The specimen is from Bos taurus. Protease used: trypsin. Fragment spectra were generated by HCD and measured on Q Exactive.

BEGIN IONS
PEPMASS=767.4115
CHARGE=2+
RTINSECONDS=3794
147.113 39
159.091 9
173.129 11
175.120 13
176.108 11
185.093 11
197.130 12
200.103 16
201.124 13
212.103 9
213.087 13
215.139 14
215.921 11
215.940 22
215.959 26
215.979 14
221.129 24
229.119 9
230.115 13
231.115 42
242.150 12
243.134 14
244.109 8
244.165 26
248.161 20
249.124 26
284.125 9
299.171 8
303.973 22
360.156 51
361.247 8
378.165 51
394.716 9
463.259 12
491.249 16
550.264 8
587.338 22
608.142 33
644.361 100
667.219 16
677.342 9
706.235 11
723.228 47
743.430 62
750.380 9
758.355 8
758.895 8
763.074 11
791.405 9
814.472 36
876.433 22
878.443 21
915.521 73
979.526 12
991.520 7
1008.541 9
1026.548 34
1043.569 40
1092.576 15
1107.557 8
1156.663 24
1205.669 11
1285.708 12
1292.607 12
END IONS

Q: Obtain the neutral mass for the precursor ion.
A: Evaluating 2 × (m/z − 1.00728) gives 1532.808 Da.

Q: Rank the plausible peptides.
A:
  FTELQTAVGPEITK (prob. 99%)

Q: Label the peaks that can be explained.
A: {"y1": 147.113, "int IT-18": 197.130, "int QT-18": 212.103, "int IT": 215.139, "a2": 221.129, "int QT": 230.115, "b2-18": 231.115, "int LQ": 242.150, "int EL": 243.134, "y2": 248.161, "b2": 249.124, "int GPE": 284.125, "b3-18": 360.156, "y3": 361.247, "b3": 378.165, "a4": 463.259, "b4": 491.249, "y5": 587.338, "y6": 644.361, "y7": 743.430, "p-17^2+": 758.895, "b7": 791.405, "y8": 814.472, "y9": 915.521, "y10-17": 1026.548, "y10": 1043.569, "y11": 1156.663, "y12": 1285.708}

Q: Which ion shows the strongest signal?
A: m/z 644.361 is identified as y6, representing the last 6 residues (GPEITK), charge 1+.

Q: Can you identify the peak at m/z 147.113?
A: The ion at m/z 147.113 is y1, corresponding to the last residue (K), charge 1+.

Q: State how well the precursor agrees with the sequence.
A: Expected m/z 767.4116; deviation -0.1 ppm.

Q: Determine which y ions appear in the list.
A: y1, y2, y3, y5, y6, y7, y8, y9, y10, y11 and y12.